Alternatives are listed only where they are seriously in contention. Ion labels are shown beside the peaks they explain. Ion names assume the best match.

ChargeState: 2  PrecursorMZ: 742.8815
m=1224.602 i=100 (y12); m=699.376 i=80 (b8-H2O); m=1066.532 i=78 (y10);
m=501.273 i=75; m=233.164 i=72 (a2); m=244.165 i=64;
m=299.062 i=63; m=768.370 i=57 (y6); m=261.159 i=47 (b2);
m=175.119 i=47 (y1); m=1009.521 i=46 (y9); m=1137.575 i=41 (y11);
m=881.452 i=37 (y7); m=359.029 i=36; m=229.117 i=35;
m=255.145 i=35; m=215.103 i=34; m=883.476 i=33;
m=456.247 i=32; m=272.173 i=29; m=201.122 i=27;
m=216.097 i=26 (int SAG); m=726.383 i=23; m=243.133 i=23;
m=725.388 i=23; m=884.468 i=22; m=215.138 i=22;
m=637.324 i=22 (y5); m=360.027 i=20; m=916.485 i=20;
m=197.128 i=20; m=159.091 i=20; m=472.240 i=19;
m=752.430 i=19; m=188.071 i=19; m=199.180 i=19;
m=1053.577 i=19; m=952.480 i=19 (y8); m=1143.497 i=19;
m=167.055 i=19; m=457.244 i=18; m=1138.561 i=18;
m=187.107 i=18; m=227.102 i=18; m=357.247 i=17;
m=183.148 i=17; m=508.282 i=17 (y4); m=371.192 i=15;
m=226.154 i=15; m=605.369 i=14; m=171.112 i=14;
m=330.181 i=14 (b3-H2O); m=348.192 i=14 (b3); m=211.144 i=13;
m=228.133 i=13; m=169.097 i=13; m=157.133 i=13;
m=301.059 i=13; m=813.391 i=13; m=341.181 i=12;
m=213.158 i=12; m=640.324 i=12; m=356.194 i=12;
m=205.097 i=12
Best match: LFSAGGAIMEVFSR
Assignment confidence: confident, 99%
Formula: C67H105N17O19S
Calculated mass: 1483.7493 Da
Share of listed intensity explained: 40%
Bond coverage: 10 of 13
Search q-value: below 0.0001
Protein's organism: Aquifex aeolicus
Precursor neutral mass: 1483.748 Da

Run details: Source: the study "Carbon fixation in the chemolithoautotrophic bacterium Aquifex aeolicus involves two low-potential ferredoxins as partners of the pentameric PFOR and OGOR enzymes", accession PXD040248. This one is from Aquifex aeolicus. The sample: strain: VF5; material: cells; medium: SME mineral medium with thiosulfate under H2/CO2; time: late exponential phase; extract: total protein extract (5% SDS), S-Trap digestion. Digestion enzyme: trypsin. How were the spectra acquired? On Q Exactive, using HCD.